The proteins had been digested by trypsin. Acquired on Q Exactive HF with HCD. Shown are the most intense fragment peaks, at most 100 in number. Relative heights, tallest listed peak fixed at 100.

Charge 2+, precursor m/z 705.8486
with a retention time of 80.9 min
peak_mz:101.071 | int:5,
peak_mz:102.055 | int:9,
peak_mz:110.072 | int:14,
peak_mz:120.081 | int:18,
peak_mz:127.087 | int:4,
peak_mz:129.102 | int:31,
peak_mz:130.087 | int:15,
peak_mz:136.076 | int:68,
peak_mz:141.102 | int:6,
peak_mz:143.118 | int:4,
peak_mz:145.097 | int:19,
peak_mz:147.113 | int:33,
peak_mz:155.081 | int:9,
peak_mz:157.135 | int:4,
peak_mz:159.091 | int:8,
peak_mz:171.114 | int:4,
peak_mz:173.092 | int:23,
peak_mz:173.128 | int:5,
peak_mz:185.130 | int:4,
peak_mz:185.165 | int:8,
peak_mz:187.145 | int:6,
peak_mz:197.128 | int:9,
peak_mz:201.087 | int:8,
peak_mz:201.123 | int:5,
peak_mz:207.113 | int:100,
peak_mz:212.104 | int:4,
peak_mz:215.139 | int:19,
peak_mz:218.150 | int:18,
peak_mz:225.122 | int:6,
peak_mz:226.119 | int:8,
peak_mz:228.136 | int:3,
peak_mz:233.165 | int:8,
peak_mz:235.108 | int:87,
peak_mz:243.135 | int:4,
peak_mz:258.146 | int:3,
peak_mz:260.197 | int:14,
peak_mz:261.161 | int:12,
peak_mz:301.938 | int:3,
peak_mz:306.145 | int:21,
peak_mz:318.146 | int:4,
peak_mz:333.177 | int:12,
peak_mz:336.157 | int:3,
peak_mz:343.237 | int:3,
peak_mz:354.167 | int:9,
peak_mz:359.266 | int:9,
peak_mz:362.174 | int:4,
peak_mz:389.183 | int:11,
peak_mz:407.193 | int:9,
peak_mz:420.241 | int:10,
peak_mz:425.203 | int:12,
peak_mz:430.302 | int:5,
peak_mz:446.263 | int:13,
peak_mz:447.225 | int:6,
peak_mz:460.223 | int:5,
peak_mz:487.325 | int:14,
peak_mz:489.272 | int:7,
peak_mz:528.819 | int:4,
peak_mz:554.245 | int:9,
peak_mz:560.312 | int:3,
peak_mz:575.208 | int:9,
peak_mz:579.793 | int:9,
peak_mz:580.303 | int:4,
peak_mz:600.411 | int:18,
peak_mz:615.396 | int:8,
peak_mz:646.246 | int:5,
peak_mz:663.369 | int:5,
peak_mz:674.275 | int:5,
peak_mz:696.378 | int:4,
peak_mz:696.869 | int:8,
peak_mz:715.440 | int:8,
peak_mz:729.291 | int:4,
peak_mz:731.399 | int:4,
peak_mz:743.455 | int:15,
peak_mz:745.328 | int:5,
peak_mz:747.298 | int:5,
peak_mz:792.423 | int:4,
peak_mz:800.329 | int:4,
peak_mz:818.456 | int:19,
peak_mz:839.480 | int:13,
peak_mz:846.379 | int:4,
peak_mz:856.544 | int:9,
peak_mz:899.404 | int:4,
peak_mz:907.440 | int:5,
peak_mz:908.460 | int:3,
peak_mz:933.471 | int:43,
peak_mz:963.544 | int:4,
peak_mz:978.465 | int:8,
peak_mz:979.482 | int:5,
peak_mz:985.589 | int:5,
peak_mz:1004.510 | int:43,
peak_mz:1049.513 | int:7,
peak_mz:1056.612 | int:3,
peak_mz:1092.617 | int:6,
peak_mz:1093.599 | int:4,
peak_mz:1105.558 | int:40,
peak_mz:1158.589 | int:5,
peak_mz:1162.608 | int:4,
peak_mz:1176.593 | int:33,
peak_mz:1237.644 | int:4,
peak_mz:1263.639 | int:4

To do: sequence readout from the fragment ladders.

In neutral form, the 2+ precursor at m/z 705.8486 has a mass of 1409.683 Da.

In the y series, reading runs from the C-terminus and begins at water plus a proton (19.018):
y1 147.113: +128.095 = K
y2 260.197: +113.084 = L/I
y3 359.266: +99.069 = V
y4 430.302: +71.036 = A
y5 487.325: +57.023 = G
y6 600.411: +113.086 = L/I
y7 715.440: +115.029 = D
y9 933.471: +218.031 = a gap that fits C + D (order open)
y10 1004.510: +71.039 = A
y11 1105.558: +101.048 = T
y12 1176.593: +71.035 = A
Remaining mass between the last y ion and MH+: 234.10 = a gap that fits A + Y, or F + S, or H + P (order open)

b series, read from the N-terminus, starting from a proton (1.007):
b2 235.108: +234.101 = a gap that fits A + Y, or F + S, or H + P (order open)
b3 306.145: +71.037 = A
b4 407.193: +101.048 = T

What the steps support is <234.101>ATA<218.031>DLGAVLK; they leave the rest open. L stands for leucine or isoleucine, which have the same mass.

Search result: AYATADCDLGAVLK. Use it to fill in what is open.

AY accounts for the 234.101 gap (calc. 234.100).
DC accounts for the 218.031 gap (calc. 218.036).
Peptide mass: 1409.686 Da (calculated).

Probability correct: 99%
Matched peaks: 129.102 y(1)-H2O, 130.087 y(1)-NH3, 136.076 Y immonium, 143.118 int. LG-CO, 145.097 int. AT-CO, 147.113 y(1), 155.081 int. AT-H2O, 171.114 int. LG, 173.092 int. AT, 207.113 a(2), 228.136 int. GAV, 235.108 b(2), 260.197 y(2), 306.145 b(3), 318.146 int. YAT-H2O, 336.157 int. YAT, 359.266 y(3), 389.183 b(4)-H2O, 407.193 b(4), 430.302 y(4), 460.223 b(5)-H2O, 487.325 y(5), 579.793 y(12)-H2O 2+, 600.411 y(6), 715.440 y(7), 933.471 y(9), 1004.510 y(10), 1105.558 y(11), 1158.589 y(12)-H2O, 1176.593 y(12)